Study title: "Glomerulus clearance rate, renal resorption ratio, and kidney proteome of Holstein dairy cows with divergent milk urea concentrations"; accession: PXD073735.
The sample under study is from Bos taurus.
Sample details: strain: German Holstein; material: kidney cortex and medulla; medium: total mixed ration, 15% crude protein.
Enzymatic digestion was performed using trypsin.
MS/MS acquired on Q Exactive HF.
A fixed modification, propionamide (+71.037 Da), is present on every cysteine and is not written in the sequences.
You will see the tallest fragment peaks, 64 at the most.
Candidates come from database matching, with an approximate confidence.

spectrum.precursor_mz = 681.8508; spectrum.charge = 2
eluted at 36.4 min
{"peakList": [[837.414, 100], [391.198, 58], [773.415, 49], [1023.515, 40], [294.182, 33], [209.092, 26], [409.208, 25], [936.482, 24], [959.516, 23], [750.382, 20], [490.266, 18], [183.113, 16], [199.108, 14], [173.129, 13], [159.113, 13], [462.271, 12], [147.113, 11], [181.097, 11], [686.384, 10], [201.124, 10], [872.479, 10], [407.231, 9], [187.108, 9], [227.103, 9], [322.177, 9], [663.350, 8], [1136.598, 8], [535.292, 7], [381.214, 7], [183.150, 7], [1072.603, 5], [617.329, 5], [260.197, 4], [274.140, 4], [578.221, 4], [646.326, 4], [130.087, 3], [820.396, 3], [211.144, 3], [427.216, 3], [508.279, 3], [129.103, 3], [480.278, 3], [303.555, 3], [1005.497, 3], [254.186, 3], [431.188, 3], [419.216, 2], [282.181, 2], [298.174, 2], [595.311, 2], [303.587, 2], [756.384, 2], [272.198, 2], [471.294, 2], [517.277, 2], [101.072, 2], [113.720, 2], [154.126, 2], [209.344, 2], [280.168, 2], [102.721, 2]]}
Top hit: EPISVSSQQM[Oxidation]LK (high)
Backbone bonds with an ion: 11 of 11 | From protein: Carbonic anhydrase 2 (CA2, P00921) | Species: Bos taurus | Residues the ladder does not order: none
Assigned peaks: 101.072: immonium Q, 129.103: y1-18, 130.087: y1-17, 147.113: y1, 159.113: int SV-28, 173.129: int IS-28, 183.113: int IS-18, 183.150: int PI-28, 187.108: int SV, 199.108: a2, 201.124: int IS, 209.092: b2-18, 211.144: int PI, 227.103: b2, 260.197: y2, 274.140: int SVS, 280.168: int PIS-18, 298.174: int PIS, 322.177: b3-18, 407.231: y3, 409.208: b4-18, 427.216: b4, 431.188: int SSQQ, 471.294: y4-64, 508.279: b5-18, 517.277: y4-18, 535.292: y4, 595.311: b6-18, 617.329: y11^2, 646.326: y5-17, 663.350: y5, 686.384: y6-64, 750.382: y6, 773.415: y7-64, 837.414: y7, 872.479: y8-64, 936.482: y8, 959.516: y9-64, 1005.497: y9-18, 1023.515: y9, 1072.603: y10-64, 1136.598: y10